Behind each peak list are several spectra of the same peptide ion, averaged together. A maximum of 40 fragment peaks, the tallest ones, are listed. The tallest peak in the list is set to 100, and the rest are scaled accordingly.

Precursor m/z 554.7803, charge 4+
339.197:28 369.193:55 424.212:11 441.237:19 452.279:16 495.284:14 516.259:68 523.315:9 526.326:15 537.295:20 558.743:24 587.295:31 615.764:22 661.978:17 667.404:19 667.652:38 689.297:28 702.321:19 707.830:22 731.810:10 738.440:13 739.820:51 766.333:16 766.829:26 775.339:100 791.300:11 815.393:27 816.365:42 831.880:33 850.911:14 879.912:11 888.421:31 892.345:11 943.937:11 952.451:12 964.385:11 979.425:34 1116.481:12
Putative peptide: SKPQLIATFNHYNDAFGHR - very high, 99%
Modifications: none | Backbone bonds with an ion: 15 of 18
Annotated peaks:
339.197 28 internal PQL
369.193 55 y(3)
424.212 11 b(4)-NH3
441.237 19 b(4)
452.279 16 internal PQLI
495.284 14 n/a
516.259 68 y(4)
523.315 9 internal PQLIA
526.326 15 n/a
537.295 20 b(5)-NH3
558.743 24 y(9)^2
587.295 31 y(5)
615.764 22 y(10)^2
661.978 17 n/a
667.404 19 b(6)
667.652 38 y(17)^3
689.297 28 y(11)^2
702.321 19 y(6)
707.830 22 n/a
731.810 10 n/a
738.440 13 b(7)
739.820 51 y(12)^2
766.333 16 y(13)-H2O^2
766.829 26 y(13)-NH3^2
775.339 100 y(13)^2
791.300 11 n/a
815.393 27 b(14)^2
816.365 42 y(7)
831.880 33 y(14)^2
850.911 14 b(15)^2
879.912 11 y(15)-NH3^2
888.421 31 y(15)^2
892.345 11 n/a
943.937 11 n/a
952.451 12 y(16)^2
964.385 11 n/a
979.425 34 y(8)
1116.481 12 y(9)

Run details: Sample species: Zea mays. Spectra were acquired by CID fragmentation.